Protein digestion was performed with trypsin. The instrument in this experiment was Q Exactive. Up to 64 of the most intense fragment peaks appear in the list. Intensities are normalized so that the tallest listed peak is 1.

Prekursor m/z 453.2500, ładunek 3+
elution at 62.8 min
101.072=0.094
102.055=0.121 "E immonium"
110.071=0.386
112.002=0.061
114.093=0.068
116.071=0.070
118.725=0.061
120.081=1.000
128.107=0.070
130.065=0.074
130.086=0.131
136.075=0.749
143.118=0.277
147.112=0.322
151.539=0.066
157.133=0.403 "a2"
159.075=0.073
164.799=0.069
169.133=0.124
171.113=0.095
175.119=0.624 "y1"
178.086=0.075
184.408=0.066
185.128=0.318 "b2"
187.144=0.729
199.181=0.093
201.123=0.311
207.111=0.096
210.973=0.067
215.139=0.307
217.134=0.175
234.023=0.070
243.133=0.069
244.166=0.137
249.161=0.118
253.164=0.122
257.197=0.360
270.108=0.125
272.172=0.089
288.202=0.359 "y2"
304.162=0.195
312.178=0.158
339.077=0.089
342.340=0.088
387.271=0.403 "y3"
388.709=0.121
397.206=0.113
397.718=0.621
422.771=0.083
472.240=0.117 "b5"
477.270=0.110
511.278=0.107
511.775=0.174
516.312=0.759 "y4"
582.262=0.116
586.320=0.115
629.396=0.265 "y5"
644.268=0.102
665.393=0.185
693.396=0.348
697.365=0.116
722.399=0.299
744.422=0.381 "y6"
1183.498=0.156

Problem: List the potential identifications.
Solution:
1) LAADTAADIEVLR | secure, 99%

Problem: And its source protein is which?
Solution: Dynein-1, subspecies f (Dhc98D, Q9VAV5), residues 4243 to 4255; the same sequence is also encoded elsewhere (other genes: 1).

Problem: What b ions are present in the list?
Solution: b2 and b5.

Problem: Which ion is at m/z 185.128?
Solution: Ion: b2. m/z: 185.128. Corresponds to the first 2 residues (LA), charge 1+.